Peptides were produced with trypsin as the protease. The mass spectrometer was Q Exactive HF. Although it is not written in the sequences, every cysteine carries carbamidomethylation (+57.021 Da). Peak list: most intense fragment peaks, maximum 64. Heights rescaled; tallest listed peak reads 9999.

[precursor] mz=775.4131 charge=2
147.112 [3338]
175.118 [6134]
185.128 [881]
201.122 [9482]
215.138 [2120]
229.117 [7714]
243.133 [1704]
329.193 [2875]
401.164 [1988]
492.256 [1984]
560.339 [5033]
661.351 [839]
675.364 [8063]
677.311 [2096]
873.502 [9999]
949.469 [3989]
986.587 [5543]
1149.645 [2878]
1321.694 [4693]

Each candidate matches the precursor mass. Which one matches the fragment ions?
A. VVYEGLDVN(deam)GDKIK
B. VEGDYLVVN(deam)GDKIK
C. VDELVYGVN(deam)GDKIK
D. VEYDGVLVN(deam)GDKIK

VEGDYLVVN(deam)GDKIK, choice B. Matched b and y fragment ions: 4 for A, 11 for B, 3 for C and 7 for D.

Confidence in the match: 99%
Assigned peaks: y1+ (147.112), a2+ (201.122), b2+ (229.117), b4+ (401.164), y5+ (560.339), y12++ (661.351), y6+ (675.364), b6+ (677.311), y8+ (873.502), y9+ (986.587), y10+ (1149.645), y12+ (1321.694)